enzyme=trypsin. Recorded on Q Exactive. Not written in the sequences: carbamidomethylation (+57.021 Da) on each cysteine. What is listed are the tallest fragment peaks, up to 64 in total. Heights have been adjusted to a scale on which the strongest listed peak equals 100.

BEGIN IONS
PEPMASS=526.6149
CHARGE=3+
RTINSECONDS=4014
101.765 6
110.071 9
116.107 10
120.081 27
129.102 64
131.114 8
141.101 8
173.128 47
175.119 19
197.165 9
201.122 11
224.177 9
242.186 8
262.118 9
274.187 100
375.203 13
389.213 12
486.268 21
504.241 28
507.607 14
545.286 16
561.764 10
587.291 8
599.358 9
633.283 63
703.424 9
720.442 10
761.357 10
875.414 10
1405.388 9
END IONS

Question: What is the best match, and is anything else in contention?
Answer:
  KLFNLSK[+114.0429]EDDVR (near certain)

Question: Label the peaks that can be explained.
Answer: 175.119 is y1+ | 274.187 is y2+ | 389.213 is y3+ | 504.241 is y4+ | 633.283 is y5+ | 875.414 is y6+ | 242.186 is b2+ | 224.177 is b2-H2O+ | 486.268 is b4-NH3+ | 599.358 is b5-NH3+ | 173.128 is LS-CO internal | 201.122 is LS internal | 262.118 is FN internal | 375.203 is LFN internal | 120.081 is imm. F

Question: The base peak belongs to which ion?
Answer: The ion y2+ accounts for m/z 274.187: the last 2 residues (VR), charge 1+.

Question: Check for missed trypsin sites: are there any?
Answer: 1 left uncut: after K1.

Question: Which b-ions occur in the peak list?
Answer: b2.

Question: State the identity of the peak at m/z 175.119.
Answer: The peak at m/z 175.119 is assigned to y1+, which represents the last residue (R), charge 1+.